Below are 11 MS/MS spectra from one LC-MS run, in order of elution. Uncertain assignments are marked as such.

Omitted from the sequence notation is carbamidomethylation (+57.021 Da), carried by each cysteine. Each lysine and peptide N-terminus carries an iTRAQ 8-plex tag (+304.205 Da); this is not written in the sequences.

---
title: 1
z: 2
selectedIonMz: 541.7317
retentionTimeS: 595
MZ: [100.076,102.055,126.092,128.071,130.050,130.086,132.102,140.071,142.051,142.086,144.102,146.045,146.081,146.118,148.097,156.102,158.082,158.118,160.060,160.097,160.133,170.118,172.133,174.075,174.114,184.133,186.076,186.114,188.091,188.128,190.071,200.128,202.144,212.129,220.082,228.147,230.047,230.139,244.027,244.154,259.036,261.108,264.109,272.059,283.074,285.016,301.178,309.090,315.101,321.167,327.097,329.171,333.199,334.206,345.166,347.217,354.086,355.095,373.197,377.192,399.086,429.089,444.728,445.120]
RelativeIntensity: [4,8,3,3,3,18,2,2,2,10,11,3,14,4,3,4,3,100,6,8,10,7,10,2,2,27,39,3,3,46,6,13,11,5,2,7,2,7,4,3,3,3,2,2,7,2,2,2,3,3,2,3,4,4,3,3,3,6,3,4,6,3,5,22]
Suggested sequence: not identified

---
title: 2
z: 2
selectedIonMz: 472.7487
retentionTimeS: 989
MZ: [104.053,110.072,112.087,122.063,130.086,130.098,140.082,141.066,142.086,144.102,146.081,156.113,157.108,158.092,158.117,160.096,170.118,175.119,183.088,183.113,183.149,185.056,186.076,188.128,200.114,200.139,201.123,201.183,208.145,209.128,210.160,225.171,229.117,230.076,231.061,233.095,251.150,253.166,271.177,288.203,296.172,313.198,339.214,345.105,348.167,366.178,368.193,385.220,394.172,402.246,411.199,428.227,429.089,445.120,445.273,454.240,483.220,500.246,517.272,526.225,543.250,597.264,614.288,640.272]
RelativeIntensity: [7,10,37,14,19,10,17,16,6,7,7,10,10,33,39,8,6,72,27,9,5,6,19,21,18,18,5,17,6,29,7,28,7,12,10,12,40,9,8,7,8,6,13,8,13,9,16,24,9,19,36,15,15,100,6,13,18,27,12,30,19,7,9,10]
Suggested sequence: unidentified

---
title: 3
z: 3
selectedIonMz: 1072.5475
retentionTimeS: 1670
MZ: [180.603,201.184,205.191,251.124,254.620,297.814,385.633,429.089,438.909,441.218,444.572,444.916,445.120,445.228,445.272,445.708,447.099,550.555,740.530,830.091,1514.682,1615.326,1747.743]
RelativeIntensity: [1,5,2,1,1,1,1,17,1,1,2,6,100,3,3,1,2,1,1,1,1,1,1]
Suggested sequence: no peptide assigned

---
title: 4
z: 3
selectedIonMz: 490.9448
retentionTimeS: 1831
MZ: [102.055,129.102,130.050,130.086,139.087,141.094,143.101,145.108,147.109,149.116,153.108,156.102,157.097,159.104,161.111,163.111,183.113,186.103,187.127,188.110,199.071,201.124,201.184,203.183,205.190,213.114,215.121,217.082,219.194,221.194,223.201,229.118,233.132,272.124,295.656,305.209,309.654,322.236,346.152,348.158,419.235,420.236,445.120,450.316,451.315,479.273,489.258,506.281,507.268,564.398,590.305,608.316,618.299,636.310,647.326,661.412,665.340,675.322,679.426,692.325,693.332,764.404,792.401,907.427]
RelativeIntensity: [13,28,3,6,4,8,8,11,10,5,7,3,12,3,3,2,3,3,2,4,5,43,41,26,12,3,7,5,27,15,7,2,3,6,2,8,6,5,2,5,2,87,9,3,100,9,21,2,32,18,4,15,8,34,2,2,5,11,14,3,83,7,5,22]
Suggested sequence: unassigned

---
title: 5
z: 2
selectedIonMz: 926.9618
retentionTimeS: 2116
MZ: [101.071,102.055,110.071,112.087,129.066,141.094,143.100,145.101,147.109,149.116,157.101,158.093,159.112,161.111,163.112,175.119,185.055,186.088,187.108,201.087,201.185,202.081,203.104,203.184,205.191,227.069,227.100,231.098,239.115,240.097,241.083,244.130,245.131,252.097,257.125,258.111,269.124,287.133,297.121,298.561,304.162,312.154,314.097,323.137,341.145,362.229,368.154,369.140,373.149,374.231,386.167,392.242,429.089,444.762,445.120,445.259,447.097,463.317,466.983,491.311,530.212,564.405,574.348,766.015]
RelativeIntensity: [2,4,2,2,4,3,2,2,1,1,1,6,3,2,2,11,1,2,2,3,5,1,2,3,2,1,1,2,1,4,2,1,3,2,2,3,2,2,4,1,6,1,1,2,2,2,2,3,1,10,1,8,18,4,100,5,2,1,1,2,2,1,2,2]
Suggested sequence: unidentified

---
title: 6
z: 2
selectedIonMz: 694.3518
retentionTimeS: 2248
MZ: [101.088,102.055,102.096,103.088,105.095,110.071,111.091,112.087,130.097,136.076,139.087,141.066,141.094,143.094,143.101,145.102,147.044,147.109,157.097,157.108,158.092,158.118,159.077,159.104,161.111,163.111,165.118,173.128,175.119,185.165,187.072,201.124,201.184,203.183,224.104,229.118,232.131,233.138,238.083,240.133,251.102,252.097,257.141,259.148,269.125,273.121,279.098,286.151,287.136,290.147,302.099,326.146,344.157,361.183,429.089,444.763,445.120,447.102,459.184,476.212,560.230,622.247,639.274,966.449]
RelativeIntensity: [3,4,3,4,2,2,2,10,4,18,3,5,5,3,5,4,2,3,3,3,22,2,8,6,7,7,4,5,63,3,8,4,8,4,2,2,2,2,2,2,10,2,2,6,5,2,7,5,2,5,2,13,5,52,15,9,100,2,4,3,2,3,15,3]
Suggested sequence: no peptide assigned

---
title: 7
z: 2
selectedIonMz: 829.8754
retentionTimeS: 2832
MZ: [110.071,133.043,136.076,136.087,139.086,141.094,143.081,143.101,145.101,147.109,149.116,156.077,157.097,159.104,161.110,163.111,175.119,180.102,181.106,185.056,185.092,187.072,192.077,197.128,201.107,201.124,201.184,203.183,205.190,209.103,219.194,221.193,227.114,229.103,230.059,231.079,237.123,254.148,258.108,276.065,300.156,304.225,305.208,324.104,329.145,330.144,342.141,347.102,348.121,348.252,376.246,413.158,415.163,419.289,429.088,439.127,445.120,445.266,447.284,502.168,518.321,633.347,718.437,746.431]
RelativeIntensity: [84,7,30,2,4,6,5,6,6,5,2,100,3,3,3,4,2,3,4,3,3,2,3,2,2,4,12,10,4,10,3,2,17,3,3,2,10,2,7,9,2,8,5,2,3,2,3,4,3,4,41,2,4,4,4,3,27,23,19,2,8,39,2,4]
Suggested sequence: no peptide assigned

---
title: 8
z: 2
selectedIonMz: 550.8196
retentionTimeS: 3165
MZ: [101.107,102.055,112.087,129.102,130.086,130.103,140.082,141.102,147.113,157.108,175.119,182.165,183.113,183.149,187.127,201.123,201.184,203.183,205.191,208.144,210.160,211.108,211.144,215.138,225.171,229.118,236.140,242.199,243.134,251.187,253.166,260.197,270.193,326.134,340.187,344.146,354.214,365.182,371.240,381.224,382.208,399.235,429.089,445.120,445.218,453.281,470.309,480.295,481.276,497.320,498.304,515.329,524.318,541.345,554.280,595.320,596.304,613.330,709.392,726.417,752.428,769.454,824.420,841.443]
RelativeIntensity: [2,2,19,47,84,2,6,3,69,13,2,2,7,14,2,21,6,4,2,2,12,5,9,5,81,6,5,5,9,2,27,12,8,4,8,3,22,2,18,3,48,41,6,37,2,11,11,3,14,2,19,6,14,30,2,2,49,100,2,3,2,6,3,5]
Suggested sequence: no reliable match

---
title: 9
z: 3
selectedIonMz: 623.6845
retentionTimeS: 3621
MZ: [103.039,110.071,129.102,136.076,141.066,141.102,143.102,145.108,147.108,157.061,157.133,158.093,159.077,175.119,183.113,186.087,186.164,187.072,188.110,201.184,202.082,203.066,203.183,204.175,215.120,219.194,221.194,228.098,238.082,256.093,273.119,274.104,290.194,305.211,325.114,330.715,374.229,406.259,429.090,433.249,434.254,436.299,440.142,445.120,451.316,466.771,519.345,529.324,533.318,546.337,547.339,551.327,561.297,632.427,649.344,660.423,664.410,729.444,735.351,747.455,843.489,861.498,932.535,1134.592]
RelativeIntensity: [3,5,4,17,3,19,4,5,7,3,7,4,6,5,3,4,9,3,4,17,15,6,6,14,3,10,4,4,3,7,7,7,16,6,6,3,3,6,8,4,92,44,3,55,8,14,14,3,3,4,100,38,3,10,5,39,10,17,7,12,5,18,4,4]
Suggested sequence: unknown

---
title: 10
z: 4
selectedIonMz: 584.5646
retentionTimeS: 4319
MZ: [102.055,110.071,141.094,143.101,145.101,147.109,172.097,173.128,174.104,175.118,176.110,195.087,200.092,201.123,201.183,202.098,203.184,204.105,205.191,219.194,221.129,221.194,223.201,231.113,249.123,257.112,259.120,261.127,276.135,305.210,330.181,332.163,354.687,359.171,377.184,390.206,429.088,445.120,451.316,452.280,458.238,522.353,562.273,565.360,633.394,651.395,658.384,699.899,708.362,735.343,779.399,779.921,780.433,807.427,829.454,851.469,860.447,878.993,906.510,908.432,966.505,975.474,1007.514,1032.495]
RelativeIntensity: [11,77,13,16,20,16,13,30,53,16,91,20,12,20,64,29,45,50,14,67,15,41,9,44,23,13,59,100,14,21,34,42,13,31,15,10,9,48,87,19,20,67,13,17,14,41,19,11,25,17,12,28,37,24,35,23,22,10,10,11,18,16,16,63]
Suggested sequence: unidentified

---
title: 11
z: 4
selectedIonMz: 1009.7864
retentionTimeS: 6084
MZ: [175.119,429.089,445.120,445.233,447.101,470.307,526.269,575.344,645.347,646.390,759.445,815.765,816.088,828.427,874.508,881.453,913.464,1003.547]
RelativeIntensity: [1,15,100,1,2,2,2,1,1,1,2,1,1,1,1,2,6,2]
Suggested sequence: not identified

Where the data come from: organism=Rattus rattus. Sample details: material: INS-1E insulinoma cells; strain: INS-1E. Digestion of the proteins employed trypsin. The fragmentation method was HCD, and the measurements were made on LTQ Orbitrap Velos.